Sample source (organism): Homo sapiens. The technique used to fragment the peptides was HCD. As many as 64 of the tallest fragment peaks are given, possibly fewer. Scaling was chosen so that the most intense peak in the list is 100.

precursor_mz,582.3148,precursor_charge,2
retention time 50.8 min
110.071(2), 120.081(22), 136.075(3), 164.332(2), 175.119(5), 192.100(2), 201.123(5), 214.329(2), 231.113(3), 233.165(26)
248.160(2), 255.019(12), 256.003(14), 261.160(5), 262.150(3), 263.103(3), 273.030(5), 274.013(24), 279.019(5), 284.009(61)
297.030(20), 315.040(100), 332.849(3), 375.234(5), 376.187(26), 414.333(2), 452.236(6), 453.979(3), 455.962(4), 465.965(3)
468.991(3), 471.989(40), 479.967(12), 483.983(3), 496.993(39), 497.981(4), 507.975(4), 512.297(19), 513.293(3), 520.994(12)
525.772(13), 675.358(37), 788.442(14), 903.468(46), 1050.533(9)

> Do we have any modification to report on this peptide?
No modifications to list.

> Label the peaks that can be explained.
- y1 +R, 175.12
- y2 +S, 262.15
- y3 +L, 375.23
- y4 +H, 512.30
- y5 +Y, 675.36
- y6 +I, 788.44
- y7 +D, 903.47
- y7^2+, 452.24
- y8 +F, 1050.53
- y8^2+, 525.77
- b2 +LF, 261.16
- b3 +D, 376.19
- a2, 233.17
- immonium H, 110.07
- immonium F, 120.08
- immonium Y, 136.08

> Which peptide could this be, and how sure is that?
LFDIYHLSR [0.99]

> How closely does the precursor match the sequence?
Against the calculated m/z of 582.3140, the error is +1.3 ppm.

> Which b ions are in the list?
b2 and b3.